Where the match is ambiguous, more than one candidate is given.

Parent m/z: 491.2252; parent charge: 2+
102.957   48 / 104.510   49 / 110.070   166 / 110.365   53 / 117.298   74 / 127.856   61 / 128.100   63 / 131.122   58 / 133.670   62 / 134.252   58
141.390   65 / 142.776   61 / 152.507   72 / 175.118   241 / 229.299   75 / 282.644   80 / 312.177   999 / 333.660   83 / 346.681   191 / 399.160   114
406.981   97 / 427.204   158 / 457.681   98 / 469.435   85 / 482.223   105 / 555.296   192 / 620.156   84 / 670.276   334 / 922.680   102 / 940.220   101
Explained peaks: 110.07 -> immonium H, 175.12 -> y1, 312.18 -> y2, 346.68 -> y5²⁺, 427.20 -> y3, 482.22 -> precursor-H2O²⁺, 555.30 -> y4, 670.28 -> b6
Rank 1: SSDHKDHR (prob. 0.99)
Chemical formula: C38H60N16O15 | Monoisotopic mass: 980.4424 Da | Intensity explained: 59% | Bonds covered: 5 of 7 | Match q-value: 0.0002 | Protein: Large ribosomal subunit protein uL6 (rplF, A5FN06) | Measured neutral mass: 980.436 Da

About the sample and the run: Material from Flavobacterium johnsoniae UW101 was analysed. Experimental condition: strain: UW101; material: soluble fraction; extract: SDS-PAGE gel bands, trypsin digest. The protease used was trypsin. Acquisition was done on Orbitrap Fusion Lumos.